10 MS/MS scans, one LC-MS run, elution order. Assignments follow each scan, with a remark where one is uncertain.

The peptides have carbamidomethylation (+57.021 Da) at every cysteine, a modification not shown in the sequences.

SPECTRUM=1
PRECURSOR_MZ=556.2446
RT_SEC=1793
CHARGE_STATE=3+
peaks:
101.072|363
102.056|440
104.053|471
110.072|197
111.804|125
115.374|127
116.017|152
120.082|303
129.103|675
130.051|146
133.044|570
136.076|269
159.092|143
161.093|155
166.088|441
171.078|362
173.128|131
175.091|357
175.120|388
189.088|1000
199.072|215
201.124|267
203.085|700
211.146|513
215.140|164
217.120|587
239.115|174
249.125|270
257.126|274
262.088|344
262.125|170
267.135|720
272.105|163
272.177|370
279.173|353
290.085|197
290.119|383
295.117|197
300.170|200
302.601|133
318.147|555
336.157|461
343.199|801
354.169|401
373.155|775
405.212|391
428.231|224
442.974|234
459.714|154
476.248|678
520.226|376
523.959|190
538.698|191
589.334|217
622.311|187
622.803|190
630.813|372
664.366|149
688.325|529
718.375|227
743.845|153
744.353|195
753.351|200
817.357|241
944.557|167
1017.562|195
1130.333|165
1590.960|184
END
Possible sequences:
- CEDQREEELATER picked at isotope +2	0.99
Mods: only the fixed ones; Chemical formula: C64H105N21O29S; Monoisotopic mass: 1663.7108 Da; Intensity explained: 25%; Source protein: GYF domain-containing protein (AXG93_1231s1160, A0A176VRI1); Organism: Marchantia polymorpha
Assigned peaks:
y4	476.248
a1	133.044
y11^2	688.325
imm(E)	102.056
y3	405.212
y1	175.120
y10^2	630.813
imm(Q)	101.072
a2	262.088
y6	718.375
y5	589.334
b2	290.085
y12-H2O^2 iso1	744.353
b8^2	538.698
y10-NH3^2	622.311
y12-H2O^2	743.845

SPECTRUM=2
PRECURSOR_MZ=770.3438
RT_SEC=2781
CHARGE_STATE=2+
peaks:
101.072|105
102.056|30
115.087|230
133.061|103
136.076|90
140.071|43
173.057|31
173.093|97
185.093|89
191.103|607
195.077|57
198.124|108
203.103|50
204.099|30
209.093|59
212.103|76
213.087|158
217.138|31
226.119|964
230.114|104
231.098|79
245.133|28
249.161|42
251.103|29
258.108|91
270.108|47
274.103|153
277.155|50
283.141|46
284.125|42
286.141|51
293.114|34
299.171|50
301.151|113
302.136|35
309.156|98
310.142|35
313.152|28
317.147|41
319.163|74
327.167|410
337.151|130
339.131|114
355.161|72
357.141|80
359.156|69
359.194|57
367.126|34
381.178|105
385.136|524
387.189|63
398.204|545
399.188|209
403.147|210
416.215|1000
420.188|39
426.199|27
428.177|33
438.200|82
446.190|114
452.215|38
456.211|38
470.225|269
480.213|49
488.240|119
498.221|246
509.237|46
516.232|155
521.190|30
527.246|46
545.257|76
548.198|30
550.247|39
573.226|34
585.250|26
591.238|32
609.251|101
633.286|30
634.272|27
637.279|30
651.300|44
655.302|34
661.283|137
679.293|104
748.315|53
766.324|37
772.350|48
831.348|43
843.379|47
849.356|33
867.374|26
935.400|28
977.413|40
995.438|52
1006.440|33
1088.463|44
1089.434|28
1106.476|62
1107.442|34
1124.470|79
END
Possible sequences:
- ETGDIYSTQEPQTA	0.99
Mods: none; Chemical formula: C64H98N16O28; Monoisotopic mass: 1538.6736 Da; Intensity explained: 77%; Source protein: PCI domain-containing protein (AXG93_4170s1120, A0A176VMY3); Organism: Marchantia polymorpha
Assigned peaks:
y4	416.215
internal PQ	226.119
y2	191.103
y4-H2O	398.204
b4-H2O	385.136
internal PQT	327.167
b5-H2O	498.221
b4	403.147
y4-NH3	399.188
b2-H2O	213.087
b5	516.232
internal TGD	274.103
b6-H2O	661.283
internal QEP-H2O	337.151
a5	488.240
internal STQE	446.190
y3-H2O	301.151
internal PQ-CO	198.124
imm(Q)	101.072
internal TQ	230.114
b6	679.293
internal PQT-H2O	309.156
y2-H2O	173.093
internal QE	258.108
imm(Y)	136.076
b2	231.098
b10	1124.470
y5	545.257
internal TQ-H2O	212.103
y3	319.163
internal QEP	355.161
internal TQE	359.156
internal TGDI	387.189
b10-H2O	1106.476
b7-H2O	748.315
b9	995.438
internal GDI	286.141
a2	203.103
internal IY	277.155
internal YSTQ	480.213
b3-H2O	270.108
y8-H2O	843.379
y5-H2O	527.246
a6	651.300
internal IY-CO	249.161
internal STQ	317.147
b9-H2O	977.413
internal TQEP	456.211
b7	766.324
y3-NH3	302.136
b10-NH3	1107.442
y6-H2O	655.302
y9-H2O	1006.440
b8-H2O	849.356
internal GD	173.057
a1	102.056
internal YS	251.103
b8	867.374

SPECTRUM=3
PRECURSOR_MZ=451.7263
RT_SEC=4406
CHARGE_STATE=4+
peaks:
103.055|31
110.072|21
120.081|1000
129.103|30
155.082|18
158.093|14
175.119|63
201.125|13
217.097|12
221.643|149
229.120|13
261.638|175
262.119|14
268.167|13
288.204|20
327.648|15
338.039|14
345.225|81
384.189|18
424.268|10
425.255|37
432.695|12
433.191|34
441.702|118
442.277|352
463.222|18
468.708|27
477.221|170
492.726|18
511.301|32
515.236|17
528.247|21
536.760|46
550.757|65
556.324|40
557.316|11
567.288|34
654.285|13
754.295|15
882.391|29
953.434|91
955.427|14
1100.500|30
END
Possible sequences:
- KGSEHDLDAFFNPGLR picked at isotope +1	0.98
Mods: none; Chemical formula: C80H119N23O25; Monoisotopic mass: 1801.8747 Da; Intensity explained: 84%; Source protein: J domain-containing protein (AXG93_2189s1230, A0A176WQV3); Organism: Marchantia polymorpha
Assigned peaks:
imm(F)	120.081
y4	442.277
b9^2	477.221
y4^2	221.643
b8^2	441.702
b9	953.434
y3	345.225
b10^2	550.757
y1	175.119
y5	556.324
y4-NH3	425.255
b8-NH3^2	433.191
b10	1100.500
b8	882.391
b9-NH3^2	468.708
imm(H)	110.072
y2	288.204
internal PG	155.082
b7^2	384.189
b6^2	327.648
internal FN	262.119
y1-NH3	158.093
internal PGL	268.167
internal DL	229.120
internal DL-CO	201.125
b6	654.285
b8-H2O^2	432.695
y4-H2O	424.268

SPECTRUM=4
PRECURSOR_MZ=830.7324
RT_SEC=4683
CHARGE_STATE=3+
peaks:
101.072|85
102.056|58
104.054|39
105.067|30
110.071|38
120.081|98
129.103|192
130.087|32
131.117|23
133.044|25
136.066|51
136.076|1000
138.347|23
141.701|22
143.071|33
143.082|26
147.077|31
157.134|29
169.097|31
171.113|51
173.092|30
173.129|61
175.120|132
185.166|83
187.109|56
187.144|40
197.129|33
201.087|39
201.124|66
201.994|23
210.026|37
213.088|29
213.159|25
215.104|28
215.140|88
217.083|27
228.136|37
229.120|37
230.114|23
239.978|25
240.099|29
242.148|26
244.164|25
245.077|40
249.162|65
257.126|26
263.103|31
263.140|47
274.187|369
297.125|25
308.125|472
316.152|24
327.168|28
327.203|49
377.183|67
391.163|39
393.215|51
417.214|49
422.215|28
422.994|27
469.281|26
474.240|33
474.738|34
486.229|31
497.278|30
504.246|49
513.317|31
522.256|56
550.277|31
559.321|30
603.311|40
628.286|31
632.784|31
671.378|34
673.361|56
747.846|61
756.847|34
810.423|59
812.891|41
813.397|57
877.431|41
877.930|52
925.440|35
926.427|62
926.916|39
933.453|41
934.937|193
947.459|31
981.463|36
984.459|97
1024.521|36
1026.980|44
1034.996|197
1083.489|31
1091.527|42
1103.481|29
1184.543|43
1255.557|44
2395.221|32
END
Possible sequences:
- SGYITVDELQQACVDHNLGDVR picked at isotope +1	0.99
Mods: only the fixed ones; Chemical formula: C104H165N31O38S; Monoisotopic mass: 2488.1653 Da; Intensity explained: 64%; Source protein: non-specific serine/threonine protein kinase (AXG93_3960s1100, A0A176VIS6); Organism: Marchantia polymorpha
Assigned peaks:
imm(Y)	136.076
b3	308.125
y2	274.187
y18^2	1034.996
y16^2	934.937
y1	175.120
y17^2	984.459
internal IT	215.140
imm(Q)	101.072
internal TV	201.124
y16-NH3^2	926.427
internal TV-CO	173.129
y13-NH3^2	747.846
y7	810.423
imm(E)	102.056
y14^2 iso1	813.397
y6	673.361
b5	522.256
y15^2 iso1	877.930
internal LG	171.113
b5-H2O	504.246
y10	1184.543
y19^2	1091.527
y15^2	877.431
y14^2	812.891
b6-H2O	603.311
internal IT-CO	187.144
internal DE	245.077
imm(H)	110.071
internal NL	228.136
y9	1024.521
y8	925.440
internal IT-H2O	197.129
y11^2	628.286
y5	559.321
internal HNLG	422.215
y4-NH3^2	215.104
internal DE-CO	217.083
internal QQ	257.126
internal LQ	242.148
imm(C(cam))	133.044
internal TVD	316.152

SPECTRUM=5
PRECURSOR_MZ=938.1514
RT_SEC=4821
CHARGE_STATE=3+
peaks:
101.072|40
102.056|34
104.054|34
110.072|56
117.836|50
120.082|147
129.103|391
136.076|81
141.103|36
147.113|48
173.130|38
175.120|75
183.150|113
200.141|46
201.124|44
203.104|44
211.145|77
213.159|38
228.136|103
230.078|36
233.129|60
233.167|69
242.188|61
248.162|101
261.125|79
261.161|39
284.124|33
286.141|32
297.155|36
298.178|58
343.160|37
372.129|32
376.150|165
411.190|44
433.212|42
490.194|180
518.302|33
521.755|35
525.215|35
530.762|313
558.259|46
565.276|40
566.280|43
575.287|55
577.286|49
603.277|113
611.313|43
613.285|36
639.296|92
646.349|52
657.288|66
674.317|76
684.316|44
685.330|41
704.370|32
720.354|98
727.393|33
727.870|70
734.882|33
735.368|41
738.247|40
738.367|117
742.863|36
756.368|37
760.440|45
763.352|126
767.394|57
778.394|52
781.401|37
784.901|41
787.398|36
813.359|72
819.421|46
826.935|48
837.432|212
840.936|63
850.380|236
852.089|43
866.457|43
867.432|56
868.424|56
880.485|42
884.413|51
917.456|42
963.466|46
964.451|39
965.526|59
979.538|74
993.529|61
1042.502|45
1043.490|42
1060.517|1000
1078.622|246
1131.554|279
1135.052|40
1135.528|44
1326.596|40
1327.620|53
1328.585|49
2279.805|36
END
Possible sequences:
- IKPPTDEVVVPYDNLAPLSGEEAETK picked at isotope +1	0.98
Mods: none; Chemical formula: C125H199N29O44; Monoisotopic mass: 2810.4226 Da; Intensity explained: 54%; Source protein: UTP--glucose-1-phosphate uridylyltransferase (AXG93_267s1180, A0A176VMI2); Organism: Marchantia polymorpha
Assigned peaks:
y10	1060.517
y1-H2O	129.103
y10^2	530.762
y11	1131.554
b10	1078.622
y8	850.380
internal PYDN	490.194
internal PYD	376.150
y7	763.352
internal PYDNL	603.277
y2	248.162
internal PPTDEV	639.296
imm(Y)	136.076
internal PYDNLA	674.317
b9	979.538
b15^2	840.936
b2	242.188
internal PLS	298.178
y16^2	867.432
y5	577.286
y1	147.113
y9	963.466
y10-H2O	1042.502
internal PPTD	411.190
y11^2	566.280
b8	880.485
y10-NH3	1043.490
internal DNL	343.160
b7	781.401
internal PLSGEE	613.285
y10-H2O^2	521.755
imm(E)	102.056
b13^2	727.393

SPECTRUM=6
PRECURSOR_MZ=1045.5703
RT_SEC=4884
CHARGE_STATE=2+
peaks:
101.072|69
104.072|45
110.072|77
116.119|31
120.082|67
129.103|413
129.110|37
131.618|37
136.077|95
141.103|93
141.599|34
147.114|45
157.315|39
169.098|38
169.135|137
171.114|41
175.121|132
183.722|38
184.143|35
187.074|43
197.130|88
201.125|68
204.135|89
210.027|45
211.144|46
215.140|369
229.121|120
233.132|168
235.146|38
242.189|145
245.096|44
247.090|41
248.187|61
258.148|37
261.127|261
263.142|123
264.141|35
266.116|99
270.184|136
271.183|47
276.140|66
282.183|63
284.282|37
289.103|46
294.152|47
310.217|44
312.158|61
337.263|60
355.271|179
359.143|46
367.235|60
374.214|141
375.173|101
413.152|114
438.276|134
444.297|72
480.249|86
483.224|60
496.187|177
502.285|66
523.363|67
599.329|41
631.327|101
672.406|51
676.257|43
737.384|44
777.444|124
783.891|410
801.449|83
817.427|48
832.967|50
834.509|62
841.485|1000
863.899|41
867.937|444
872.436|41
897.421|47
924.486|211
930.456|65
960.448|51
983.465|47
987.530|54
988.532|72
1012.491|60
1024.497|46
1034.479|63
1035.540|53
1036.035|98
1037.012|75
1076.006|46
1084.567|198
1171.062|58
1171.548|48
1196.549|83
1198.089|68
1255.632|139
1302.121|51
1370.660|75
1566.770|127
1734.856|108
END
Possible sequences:
- LKLPAPVDGNPADEVEGVIR picked at isotope +1	0.99
Mods: none; Chemical formula: C92H153N25O30; Monoisotopic mass: 2088.1215 Da; Intensity explained: 31%
Assigned peaks:
y17^2	867.937
y15^2	783.891
y18^2	924.486
y10	1084.567
b3	355.271
b2	242.189
y12	1255.632
internal GVI	270.184
y1	175.121
y15	1566.770
y17	1734.856
internal PAPVD	480.249
y7	801.449
y13	1370.660
y4	444.297
y19^2	988.532
b5	523.363
internal LPA	282.183
b8	834.509
internal PVD	312.158
internal PVDGN	483.224
b3-H2O	337.263
y9	987.530
y6	672.406

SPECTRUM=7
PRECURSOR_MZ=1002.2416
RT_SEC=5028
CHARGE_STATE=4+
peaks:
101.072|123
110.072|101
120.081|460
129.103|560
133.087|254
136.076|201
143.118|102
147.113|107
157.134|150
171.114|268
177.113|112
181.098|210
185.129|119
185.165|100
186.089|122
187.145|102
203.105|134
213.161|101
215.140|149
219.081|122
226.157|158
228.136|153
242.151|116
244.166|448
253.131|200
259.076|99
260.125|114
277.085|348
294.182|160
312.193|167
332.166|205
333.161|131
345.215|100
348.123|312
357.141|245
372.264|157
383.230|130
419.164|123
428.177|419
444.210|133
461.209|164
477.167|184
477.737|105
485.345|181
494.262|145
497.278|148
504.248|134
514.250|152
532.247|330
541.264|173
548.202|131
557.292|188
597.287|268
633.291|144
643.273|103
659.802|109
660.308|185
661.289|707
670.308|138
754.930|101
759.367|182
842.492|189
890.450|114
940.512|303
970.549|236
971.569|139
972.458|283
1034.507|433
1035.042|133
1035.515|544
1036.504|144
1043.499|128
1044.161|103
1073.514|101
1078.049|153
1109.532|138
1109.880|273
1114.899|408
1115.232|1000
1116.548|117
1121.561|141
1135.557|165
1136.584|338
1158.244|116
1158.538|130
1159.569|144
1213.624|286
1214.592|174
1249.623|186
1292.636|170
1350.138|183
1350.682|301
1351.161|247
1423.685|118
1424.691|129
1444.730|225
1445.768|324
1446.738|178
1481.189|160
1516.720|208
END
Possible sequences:
- LAM[Oxidation]EAEPTLANFDSAGVDSGMPKDVENNIQLEDLKPK picked at isotope +3	0.75
- LAM[Oxidation]EAEPTLAN[Deamidated]FDSAGVDSGMPKDVENNIQLEDLKPK picked at isotope +2	0.20
The 1 Da shift has two readings: isotope or deamidation.
Assigned peaks (top candidate):
y31^3 iso1	1115.232
b6	661.289
y1-H2O	129.103
imm(F)	120.081
y2	244.166
y31^3	1114.899
b5	532.247
internal AM[Oxidation]E	348.123
y16^2	940.512
y22^2	1213.624
b9	972.458
b6-CH4SO	597.287
y8	970.549
b3	332.166
y7	842.492
internal M[Oxidation]EAE	477.167
y25^2	1350.138
y4	485.345
y24^2	1292.636
internal PTL	312.193
y20^2	1135.557
b4	461.209
internal PTL-H2O	294.182
y2-H2O	226.157
y3	372.264
y19^2	1078.049
internal AGV	228.136
a2	157.134
a6	633.291
a5	504.248
internal PTLA	383.230
b10	1043.499
imm(Q)	101.072
b2	185.129
y26^2	1423.685
y1	147.113
b6-H2O	643.273

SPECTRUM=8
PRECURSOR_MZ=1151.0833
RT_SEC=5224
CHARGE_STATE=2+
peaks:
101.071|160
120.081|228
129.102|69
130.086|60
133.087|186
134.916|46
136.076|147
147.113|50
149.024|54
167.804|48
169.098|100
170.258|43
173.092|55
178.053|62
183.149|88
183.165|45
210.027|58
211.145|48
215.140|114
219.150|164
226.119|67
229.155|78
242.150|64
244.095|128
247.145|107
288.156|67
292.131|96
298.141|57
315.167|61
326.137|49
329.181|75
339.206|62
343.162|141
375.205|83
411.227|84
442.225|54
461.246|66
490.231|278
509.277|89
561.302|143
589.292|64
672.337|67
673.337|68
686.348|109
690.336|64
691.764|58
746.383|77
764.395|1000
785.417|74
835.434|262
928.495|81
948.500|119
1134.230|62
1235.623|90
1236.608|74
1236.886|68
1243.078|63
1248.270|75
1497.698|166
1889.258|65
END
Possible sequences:
- FVQDVTIFDGTELAPGTNFTK picked at isotope +1	0.99
Mods: none; Chemical formula: C105H158N24O34; Monoisotopic mass: 2299.1372 Da; Intensity explained: 65%; Source protein: ZZ-type domain-containing protein (AXG93_1962s1510, A0A176WEE7); Organism: Marchantia polymorpha
Assigned peaks:
y7	764.395
b4	490.231
y8	835.434
imm(F)	120.081
y14	1497.698
a2	219.150
imm(Q)	101.071
a5	561.302
internal VQD	343.162
internal QD	244.095
y9	948.500
internal TI	215.140
b2	247.145
internal AP	169.098
y12	1235.623
y4	509.277
internal ELAP	411.227
b3	375.205
y7-H2O	746.383
b7-H2O	785.417
y1-H2O	129.102
b6-H2O iso1	673.337
internal APG	226.119
b6-H2O	672.337
b6	690.336
b5	589.292
internal LAPG	339.206
y1-NH3	130.086
y1	147.113

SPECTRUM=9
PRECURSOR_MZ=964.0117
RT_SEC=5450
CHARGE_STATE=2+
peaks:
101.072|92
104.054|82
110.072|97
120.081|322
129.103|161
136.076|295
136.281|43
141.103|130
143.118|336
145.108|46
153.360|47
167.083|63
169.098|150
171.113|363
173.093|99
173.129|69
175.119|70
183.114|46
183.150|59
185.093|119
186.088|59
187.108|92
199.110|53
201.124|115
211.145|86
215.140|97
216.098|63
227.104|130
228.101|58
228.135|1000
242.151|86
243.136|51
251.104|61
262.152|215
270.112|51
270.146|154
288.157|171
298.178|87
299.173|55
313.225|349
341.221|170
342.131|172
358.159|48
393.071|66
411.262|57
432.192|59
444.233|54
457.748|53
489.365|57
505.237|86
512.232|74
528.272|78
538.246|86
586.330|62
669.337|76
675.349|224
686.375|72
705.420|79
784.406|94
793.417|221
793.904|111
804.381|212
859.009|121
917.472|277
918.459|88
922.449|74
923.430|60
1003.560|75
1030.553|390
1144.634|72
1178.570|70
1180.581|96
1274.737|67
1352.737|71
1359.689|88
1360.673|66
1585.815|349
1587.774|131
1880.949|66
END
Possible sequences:
- AVGLPEDTILLEAVQDSR picked at isotope +1	0.99
Mods: none; Chemical formula: C83H140N22O30; Monoisotopic mass: 1925.0106 Da; Intensity explained: 51%; Source protein: SURF1-like protein (AXG93_400s1050, A0A176WP36); Organism: Marchantia polymorpha
Assigned peaks:
b3	228.135
y9	1030.553
b2	171.113
y14	1585.815
a4	313.225
a2	143.118
y8	917.472
y6	675.349
y14^2	793.417
y2	262.152
y7	804.381
internal PED	342.131
b4	341.221
internal PE	227.104
internal TI	215.140
y14-H2O^2	784.406
imm(Q)	101.072
y4	505.237
internal LP	211.145
y1	175.119
internal LP-CO	183.150
internal AVQ	299.173
internal PE-CO	199.110
internal LE	243.136

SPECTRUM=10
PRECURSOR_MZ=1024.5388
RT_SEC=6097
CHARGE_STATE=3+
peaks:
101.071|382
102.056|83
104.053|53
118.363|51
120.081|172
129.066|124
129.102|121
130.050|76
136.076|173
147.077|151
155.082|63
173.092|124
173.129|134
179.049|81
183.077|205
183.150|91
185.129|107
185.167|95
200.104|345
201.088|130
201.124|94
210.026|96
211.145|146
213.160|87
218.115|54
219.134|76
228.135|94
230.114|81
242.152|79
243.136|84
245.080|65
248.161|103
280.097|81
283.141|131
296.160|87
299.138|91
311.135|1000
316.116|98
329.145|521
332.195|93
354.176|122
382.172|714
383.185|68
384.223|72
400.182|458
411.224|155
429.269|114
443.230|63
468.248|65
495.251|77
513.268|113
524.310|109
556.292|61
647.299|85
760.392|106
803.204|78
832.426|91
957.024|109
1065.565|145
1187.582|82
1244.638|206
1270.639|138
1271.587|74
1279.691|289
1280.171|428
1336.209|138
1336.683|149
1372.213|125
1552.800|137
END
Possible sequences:
- EAQAIADELFALFVSEEVDKVELLYTK picked at isotope +1	0.90
Mods: none; Chemical formula: C141H220N30O46; Monoisotopic mass: 3069.5798 Da; Intensity explained: 55%
Assigned peaks:
b3-H2O	311.135
b4-H2O	382.172
b3	329.145
b4	400.182
imm(Q)	101.071
internal AQ	200.104
b2-H2O	183.077
imm(Y)	136.076
imm(F)	120.081
y3	411.224
y18^2	1065.565
y23^2	1336.209
y13	1552.800
b2	201.088
a2	173.092
y1-H2O	129.102
b5	513.268
y4	524.310
internal AI	185.129
y2	248.161
internal ADE	316.116
internal LFA	332.195
a1	102.056
b5-H2O	495.251
internal AQAI	384.223

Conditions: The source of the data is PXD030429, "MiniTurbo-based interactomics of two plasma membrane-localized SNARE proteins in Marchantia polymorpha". Source organism: Marchantia polymorpha. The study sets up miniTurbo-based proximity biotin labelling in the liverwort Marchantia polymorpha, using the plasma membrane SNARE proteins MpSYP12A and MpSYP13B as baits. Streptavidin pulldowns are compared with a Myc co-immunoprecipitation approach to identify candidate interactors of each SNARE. Proteolytic enzyme: trypsin. Measured on Q Exactive (HCD).